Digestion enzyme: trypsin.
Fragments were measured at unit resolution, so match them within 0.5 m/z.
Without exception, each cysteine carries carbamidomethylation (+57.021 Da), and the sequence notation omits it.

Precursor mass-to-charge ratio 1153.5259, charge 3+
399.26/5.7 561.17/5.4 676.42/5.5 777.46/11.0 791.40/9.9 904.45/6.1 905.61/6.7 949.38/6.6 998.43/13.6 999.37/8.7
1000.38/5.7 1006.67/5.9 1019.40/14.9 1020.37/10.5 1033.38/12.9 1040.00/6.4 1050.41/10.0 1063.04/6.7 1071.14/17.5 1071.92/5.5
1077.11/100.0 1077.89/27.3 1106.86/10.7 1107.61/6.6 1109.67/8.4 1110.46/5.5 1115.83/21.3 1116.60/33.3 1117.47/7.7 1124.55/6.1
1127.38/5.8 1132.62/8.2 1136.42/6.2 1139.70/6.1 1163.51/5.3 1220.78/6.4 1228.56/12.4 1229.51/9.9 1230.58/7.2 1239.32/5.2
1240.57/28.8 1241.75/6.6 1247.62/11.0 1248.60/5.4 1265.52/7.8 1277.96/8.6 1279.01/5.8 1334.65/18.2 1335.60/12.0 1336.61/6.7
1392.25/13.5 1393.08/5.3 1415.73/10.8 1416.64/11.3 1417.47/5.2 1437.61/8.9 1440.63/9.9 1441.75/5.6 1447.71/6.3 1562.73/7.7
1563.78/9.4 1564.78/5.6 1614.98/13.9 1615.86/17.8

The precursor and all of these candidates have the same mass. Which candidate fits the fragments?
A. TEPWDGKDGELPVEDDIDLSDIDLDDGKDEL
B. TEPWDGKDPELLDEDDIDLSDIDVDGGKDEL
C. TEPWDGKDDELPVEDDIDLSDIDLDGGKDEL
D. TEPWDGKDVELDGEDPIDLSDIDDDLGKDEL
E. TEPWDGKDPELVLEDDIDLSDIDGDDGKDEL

A, i.e. TEPWDGKDGELPVEDDIDLSDIDLDDGKDEL.

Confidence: 0.99
Ion assignments: 676.42 -> y6, 777.46 -> b14++, 791.40 -> y7, 904.45 -> y8, 1006.67 -> b18++, 1019.40 -> y9, 1020.37 -> y9 13C, 1063.04 -> b19++, 1077.11 -> y29+++, 1106.86 -> b20++, 1132.62 -> y10, 1220.78 -> b22++, 1228.56 -> b11, 1229.51 -> b11 13C, 1247.62 -> y11, 1248.60 -> y11 13C, 1265.52 -> y23++, 1277.96 -> b23++, 1334.65 -> y12, 1335.60 -> y12 13C, 1392.25 -> b25++, 1415.73 -> y26++, 1440.63 -> b26-H2O++, 1447.71 -> y13, 1562.73 -> y14, 1563.78 -> y14 13C, 1614.98 -> y29++